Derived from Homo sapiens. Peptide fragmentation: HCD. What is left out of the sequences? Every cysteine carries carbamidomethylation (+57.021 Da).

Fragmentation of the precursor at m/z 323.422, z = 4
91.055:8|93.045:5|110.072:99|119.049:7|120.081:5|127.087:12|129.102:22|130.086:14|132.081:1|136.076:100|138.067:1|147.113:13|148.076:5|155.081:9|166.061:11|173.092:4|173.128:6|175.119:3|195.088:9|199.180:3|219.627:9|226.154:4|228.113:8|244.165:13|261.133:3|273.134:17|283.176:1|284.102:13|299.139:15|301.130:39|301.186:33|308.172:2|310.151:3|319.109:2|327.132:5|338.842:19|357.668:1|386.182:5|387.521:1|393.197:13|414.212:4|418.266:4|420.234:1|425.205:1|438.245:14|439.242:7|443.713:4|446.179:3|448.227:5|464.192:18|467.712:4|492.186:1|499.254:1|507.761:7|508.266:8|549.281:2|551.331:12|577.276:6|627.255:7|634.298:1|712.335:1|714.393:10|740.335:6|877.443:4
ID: IYHYYIHGPK
P(correct): 99%
Molecular formula: C64H87N15O14
Explained intensity: 80%
Protein: Structural maintenance of chromosomes flexible hinge domain-containing protein 1 (SMCHD1, A6NHR9)
Position in protein: 349-358
Protein's organism: Homo sapiens
Neutral mass: 1289.659 Da
Ion assignments:
| m/z | ion |
|---|---|
| 147.113 | y1 |
| 244.165 | y2 |
| 301.186 | y3 |
| 438.245 | y4 |
| 219.627 | y4++ |
| 551.331 | y5 |
| 714.393 | y6 |
| 507.761 | y8++ |
| 338.842 | y8+++ |
| 393.197 | y9+++ |
| 414.212 | b3 |
| 577.276 | b4 |
| 740.335 | b5 |
| 129.102 | y1-H2O |
| 130.086 | y1-NH3 |
| 226.154 | y2-H2O |
| 283.176 | y3-H2O |
| 420.234 | y4-H2O |
| 549.281 | a4 |
| 127.087 | int GP-CO |
| 155.081 | int GP |
| 195.088 | int HG |
| 273.134 | int YH-CO |
| 299.139 | int YY-CO |
| 301.130 | int YH |
| 308.172 | int IHG |
| 327.132 | int YY |
| 464.192 | int YHY |
| 627.255 | int YHYY |
| 110.072 | H immonium |
| 136.076 | Y immonium |
| 508.266 | y8++ isotope |